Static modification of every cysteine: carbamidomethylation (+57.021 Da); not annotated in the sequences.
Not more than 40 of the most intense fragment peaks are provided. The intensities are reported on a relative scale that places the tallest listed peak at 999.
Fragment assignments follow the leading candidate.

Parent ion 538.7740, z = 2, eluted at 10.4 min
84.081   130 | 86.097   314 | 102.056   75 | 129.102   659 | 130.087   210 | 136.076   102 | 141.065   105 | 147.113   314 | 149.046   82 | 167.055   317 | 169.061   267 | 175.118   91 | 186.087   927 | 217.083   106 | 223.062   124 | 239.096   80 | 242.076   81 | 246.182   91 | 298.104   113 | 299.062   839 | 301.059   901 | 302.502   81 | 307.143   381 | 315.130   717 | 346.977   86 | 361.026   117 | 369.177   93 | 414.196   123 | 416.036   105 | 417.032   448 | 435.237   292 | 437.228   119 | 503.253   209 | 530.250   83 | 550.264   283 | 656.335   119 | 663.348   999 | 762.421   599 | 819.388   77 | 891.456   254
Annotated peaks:
y1 147.113
y2 307.143
y3 435.237
y4 550.264
y5 663.348
y6 762.421
y7 891.456
y8^2 503.253
b2 186.087
b3 315.130
b4 414.196
y1-18 129.102
y1-17 130.087
y7-18^2 437.228
b2-17 169.061
b3-17 298.104
K-17 immonium 84.081
L/I immonium 86.097
E immonium 102.056
Match: ANEVIDKCK (confidence 99%)
PTMs: only the fixed ones
Monoisotopic mass: 1075.5332 Da
Error: +0.2 ppm
Backbone bonds with an ion: 8 of 8
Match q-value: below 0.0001
Source protein: Putative odorant binding protein 26 (OBP26, G8B1N1)
Protein positions: 100-108
Taxon: Nasonia vitripennis
Order taken from the database: none

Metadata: The analysed material came from Nasonia vitripennis. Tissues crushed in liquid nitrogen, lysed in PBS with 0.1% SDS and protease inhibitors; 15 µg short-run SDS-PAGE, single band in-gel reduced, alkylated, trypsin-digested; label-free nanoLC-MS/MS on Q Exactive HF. Digest: trypsin. Data acquired on Q Exactive HF.